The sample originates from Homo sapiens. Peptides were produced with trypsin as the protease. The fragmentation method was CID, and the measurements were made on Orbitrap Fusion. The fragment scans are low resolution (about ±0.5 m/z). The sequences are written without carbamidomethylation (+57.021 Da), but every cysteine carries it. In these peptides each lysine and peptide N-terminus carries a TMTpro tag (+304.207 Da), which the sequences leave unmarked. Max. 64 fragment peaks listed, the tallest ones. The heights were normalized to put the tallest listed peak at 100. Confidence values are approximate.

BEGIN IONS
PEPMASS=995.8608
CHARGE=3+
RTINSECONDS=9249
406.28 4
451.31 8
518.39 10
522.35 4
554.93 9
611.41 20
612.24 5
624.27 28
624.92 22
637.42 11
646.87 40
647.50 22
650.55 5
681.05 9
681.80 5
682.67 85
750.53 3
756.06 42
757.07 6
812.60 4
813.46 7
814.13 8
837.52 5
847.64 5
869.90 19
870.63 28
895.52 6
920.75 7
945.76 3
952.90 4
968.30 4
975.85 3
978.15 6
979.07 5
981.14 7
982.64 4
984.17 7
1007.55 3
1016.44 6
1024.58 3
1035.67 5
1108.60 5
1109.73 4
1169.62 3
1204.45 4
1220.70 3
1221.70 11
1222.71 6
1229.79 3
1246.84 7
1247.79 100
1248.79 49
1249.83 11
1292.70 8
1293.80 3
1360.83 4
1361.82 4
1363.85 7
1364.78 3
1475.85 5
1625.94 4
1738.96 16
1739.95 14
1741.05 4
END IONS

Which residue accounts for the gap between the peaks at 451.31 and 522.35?
Spacing 71.04 -> alanine (A), residue mass 71.04.

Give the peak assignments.
451.31 -> y1; 522.35 -> y2; 637.42 -> y3; 750.53 -> y4; 837.52 -> y5; 1035.67 -> y7; 518.39 -> y7++; 1247.79 -> y9; 624.27 -> y9++; 1360.83 -> y10; 681.05 -> y10++; 1475.85 -> y11; 847.64 -> y13++; 406.28 -> b1; 1108.60 -> b7; 554.93 -> b7++; 1221.70 -> b8; 611.41 -> b8++; 1292.70 -> b9; 646.87 -> b9++; 1363.85 -> b10; 682.67 -> b10++; 756.06 -> b11++; 1625.94 -> b12; 813.46 -> b12++; 1738.96 -> b13; 869.90 -> b13++; 1024.58 -> b16++; 1229.79 -> y9-H2O; 1222.71 -> b8 13C; 1248.79 -> y9 13C; 1293.80 -> b9 13C; 1364.78 -> b10 13C; 1739.95 -> b13 13C

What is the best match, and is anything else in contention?
TPDFDDLLAAFDIPDPTSLDAK
Match confidence: 99%
Next best: nothing close

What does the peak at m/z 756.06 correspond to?
m/z 756.06, ion b11++, the first 11 residues (TPDFDDLLAAF), charge 2+.